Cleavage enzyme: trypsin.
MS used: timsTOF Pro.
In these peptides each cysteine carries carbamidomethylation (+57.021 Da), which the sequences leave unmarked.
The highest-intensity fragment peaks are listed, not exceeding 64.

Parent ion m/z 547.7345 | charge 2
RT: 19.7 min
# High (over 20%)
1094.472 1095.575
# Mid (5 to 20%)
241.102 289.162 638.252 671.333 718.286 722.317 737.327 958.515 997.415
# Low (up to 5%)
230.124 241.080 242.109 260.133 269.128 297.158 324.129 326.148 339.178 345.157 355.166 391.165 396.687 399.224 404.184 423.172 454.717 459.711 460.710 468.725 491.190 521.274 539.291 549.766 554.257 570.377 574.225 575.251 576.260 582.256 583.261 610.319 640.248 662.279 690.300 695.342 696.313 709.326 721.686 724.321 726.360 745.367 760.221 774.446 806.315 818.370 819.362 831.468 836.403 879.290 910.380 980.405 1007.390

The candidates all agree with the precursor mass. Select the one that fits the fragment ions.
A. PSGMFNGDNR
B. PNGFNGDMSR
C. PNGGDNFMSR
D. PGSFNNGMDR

A (PSGMFNGDNR). Per candidate, the matched b and y ions number 8 for A, 2 for B, 3 for C and 2 for D.

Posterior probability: 0.99
Peaks accounted for:
242.109 b(3)
289.162 y(2)
404.184 y(3)
575.251 y(5)
722.317 y(6)
806.315 b(8)
910.380 y(8)
980.405 y(9)-NH3
997.415 y(9)